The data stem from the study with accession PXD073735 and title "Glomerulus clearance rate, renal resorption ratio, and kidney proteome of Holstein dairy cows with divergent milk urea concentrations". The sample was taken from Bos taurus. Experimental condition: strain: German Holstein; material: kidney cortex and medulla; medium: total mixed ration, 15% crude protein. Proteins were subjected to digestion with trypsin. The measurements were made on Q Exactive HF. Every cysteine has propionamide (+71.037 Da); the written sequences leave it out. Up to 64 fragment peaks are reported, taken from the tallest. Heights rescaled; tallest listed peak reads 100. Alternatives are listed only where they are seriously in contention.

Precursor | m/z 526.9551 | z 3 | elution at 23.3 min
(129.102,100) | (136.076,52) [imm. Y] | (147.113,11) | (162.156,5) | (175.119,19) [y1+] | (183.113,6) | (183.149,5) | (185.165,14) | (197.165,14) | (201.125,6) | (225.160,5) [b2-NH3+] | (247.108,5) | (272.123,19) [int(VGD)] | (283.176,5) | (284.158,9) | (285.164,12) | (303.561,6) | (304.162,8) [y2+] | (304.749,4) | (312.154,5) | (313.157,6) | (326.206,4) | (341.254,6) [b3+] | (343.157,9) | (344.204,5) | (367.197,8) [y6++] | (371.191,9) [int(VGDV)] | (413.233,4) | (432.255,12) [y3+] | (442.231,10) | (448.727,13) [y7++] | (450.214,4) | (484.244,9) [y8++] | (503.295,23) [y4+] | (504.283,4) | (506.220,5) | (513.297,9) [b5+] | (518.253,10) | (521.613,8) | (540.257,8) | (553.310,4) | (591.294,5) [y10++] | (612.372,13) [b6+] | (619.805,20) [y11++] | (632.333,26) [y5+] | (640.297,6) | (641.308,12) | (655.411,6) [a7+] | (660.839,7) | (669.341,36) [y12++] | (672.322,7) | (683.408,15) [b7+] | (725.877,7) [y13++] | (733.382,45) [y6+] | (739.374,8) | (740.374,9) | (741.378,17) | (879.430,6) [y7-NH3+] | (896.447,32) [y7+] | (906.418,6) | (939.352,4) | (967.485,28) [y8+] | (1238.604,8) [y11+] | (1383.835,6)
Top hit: KIVGDVAYTEAKER
Match probability: 0.99
PTMs: none; Calculated monoisotopic mass: 1577.8413 Da; Precursor error: +1.4 ppm; Explained intensity: 54%; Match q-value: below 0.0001; Taxon: Bos taurus; Neutral mass: 1577.843 Da